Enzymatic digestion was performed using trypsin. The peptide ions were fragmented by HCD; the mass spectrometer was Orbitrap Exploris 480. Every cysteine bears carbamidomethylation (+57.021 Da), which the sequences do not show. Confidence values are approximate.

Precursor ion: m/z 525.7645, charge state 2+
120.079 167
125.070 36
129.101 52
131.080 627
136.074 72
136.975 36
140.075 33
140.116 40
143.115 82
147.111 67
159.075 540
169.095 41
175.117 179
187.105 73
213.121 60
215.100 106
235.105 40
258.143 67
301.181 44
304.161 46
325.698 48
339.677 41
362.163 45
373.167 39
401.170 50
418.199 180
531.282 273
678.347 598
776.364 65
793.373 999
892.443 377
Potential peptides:
1. SAVDFLNER (confidence 99%)
Mods: none
Chemical formula: C45H71N13O16
Calculated monoisotopic mass: 1049.5142 Da
Error: +0.3 ppm
Stretches of unproven order: S1-A2
Peak assignments: y1 175.117, y2 304.161, y3 418.199, y4 531.282, y5 678.347, y5 2+ 339.677, y6 793.373, y7 892.443, b2 159.075, b3 258.143, b4 373.167, y3-NH3 401.170, a2 131.080, internal VD-CO 187.105, internal VD 215.100, Imm-F 120.079